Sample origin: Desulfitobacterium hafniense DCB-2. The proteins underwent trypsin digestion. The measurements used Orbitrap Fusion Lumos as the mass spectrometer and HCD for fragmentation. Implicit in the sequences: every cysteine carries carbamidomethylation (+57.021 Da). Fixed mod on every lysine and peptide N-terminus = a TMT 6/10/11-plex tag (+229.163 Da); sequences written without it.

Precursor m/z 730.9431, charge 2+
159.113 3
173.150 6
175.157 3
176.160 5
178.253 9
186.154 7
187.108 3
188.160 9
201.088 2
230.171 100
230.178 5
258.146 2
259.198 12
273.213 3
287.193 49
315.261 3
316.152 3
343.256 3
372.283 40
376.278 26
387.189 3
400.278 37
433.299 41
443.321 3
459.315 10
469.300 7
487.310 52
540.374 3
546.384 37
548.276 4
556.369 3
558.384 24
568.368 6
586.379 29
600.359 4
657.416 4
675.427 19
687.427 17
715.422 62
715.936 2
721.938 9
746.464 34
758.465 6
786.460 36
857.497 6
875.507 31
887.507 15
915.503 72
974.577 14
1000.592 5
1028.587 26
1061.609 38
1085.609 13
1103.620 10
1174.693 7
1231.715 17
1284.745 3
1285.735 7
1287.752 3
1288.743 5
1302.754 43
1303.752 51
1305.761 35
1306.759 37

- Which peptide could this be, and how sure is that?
  GISVEAELGK
ID confidence: 99%

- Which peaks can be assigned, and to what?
  230.171 → whole tag
915.503 → b(7)
715.422 → b(5)
487.310 → b(3)
287.193 → b(1)
433.299 → y(2)
372.283 → a(2)
1061.609 → y(8)
400.278 → b(2)
546.384 → y(3)
786.460 → b(6)
746.464 → y(5)
875.507 → y(6)
586.379 → b(4)
376.278 → y(1)
1028.587 → b(8)
558.384 → a(4)
675.427 → y(4)
687.427 → a(5)
887.507 → a(7)
974.577 → y(7)
1085.609 → b(9)
259.198 → a(1)
459.315 → a(3)
721.938 → parent-H2O²⁺
1174.693 → y(9)
469.300 → b(3)-H2O
568.368 → b(4)-H2O
758.465 → a(6)
857.497 → y(6)-H2O
1000.592 → a(8)
657.416 → y(4)-H2O
159.113 → int(SV-CO)
187.108 → int(SV)
316.152 → int(SVE)
387.189 → int(SVEA)
201.088 → int(EA)

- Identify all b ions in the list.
  b1, b2, b3, b4, b5, b6, b7, b8 and b9.

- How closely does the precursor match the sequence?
  The error is +4.4 ppm, given a calculated m/z of 730.9399.

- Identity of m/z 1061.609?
  At m/z 1061.609: y(8), corresponding to the last 8 residues (SVEAELGK), charge 1+.

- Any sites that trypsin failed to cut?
  It has none.